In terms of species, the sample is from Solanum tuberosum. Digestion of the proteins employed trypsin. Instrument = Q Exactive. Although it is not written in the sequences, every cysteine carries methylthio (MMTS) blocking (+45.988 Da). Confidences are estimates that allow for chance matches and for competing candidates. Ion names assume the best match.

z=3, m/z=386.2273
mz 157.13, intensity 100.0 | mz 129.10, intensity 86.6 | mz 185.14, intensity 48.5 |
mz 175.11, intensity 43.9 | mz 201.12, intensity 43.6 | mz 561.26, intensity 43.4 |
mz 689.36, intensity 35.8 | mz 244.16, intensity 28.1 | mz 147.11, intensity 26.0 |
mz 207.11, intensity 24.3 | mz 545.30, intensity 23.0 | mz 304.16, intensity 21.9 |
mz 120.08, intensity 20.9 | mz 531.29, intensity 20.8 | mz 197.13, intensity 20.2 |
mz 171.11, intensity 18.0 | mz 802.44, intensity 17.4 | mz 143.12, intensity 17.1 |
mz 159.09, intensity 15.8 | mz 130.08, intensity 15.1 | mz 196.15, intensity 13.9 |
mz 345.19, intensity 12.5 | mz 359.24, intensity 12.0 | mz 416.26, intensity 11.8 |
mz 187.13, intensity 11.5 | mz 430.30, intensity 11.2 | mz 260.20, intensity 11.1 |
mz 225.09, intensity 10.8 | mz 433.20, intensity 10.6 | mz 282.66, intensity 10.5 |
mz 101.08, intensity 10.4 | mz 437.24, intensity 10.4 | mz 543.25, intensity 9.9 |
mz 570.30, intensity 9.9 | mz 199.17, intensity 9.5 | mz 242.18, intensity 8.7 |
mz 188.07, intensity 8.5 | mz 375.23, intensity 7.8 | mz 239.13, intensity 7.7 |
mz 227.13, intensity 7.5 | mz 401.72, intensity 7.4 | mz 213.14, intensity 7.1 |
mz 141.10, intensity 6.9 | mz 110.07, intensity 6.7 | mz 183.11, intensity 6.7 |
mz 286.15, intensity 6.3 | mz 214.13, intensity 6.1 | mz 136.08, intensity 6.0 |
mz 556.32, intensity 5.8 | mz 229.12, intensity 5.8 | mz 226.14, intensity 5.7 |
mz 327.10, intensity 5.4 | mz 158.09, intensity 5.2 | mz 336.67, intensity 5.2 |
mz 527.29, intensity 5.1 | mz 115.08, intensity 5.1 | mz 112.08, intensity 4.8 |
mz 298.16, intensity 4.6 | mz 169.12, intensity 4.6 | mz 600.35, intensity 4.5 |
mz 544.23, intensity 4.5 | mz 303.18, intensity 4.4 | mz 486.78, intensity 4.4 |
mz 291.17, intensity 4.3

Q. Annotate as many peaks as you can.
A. a2 = 157.13, y2-H2O = 286.15, y2 = 304.16, y5-NH3²⁺ = 336.67, y5²⁺ = 345.19, y6²⁺ = 401.72, y3 = 433.20, y7²⁺ = 437.24, y8²⁺ = 486.78, y4-H2O = 543.25, y4-NH3 = 544.23, y4 = 561.26, y5 = 689.36, y6 = 802.44

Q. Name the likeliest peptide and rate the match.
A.
1) ALVALKQEER (high)

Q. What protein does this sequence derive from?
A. Hyaluronan/mRNA-binding protein domain-containing protein (KY290_035104, A0ABQ7U546), residues 255 to 264; it is shared, with other genes numbering 3.

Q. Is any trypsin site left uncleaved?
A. Number missed: 1, directly after K6.

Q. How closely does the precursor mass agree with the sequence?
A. Compared with the calculated m/z (386.2277), the error amounts to -1.0 ppm.